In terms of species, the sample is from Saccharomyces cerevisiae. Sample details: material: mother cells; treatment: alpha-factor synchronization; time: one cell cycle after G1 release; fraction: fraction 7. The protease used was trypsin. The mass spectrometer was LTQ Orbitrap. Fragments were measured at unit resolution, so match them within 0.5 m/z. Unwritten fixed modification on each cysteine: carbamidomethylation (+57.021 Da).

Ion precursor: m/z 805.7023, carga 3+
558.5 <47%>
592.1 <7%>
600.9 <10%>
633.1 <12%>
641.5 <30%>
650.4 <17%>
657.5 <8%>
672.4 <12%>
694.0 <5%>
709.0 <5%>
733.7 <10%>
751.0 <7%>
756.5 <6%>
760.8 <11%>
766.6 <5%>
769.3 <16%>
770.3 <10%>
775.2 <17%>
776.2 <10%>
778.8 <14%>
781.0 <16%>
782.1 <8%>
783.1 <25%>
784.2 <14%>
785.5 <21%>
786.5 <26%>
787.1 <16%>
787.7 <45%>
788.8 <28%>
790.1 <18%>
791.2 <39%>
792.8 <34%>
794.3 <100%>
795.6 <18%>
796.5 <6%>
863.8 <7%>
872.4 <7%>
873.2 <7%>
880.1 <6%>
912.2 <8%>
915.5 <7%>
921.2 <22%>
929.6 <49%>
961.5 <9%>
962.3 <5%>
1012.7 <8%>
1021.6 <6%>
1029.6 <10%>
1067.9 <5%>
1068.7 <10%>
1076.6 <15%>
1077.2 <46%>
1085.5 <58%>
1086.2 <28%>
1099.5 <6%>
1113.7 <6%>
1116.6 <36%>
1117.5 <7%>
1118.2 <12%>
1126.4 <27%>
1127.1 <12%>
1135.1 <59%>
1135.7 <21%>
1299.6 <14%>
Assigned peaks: 558.5 is y5 | 672.4 is y6 | 786.5 is y7 | 915.5 is y8 | 1029.6 is y9 | 1116.6 is y10 | 709.0 is y13(2+) | 880.1 is y16(2+) | 961.5 is y17(2+) | 657.5 is b5 | 1113.7 is b9 | 600.9 is b10(2+) | 1299.6 is b11 | 650.4 is b11(2+) | 694.0 is b12(2+) | 751.0 is b13(2+) | 872.4 is b15(2+) | 929.6 is b16(2+) | 1021.6 is b18(2+) | 1085.5 is b19(2+) | 1135.1 is b20(2+) | 641.5 is b11-H2O(2+) | 1076.6 is b19-H2O(2+) | 1117.5 is y10 13C
Interpretation: HNEIYNNNNSVSNENNPSQVK (confidence 99%)
Mass error: +0.2 ppm
From protein: APC/C-CDH1 modulator 1 (ACM1, Q08981)
Protein positions: 78-98
Taxon: Saccharomyces cerevisiae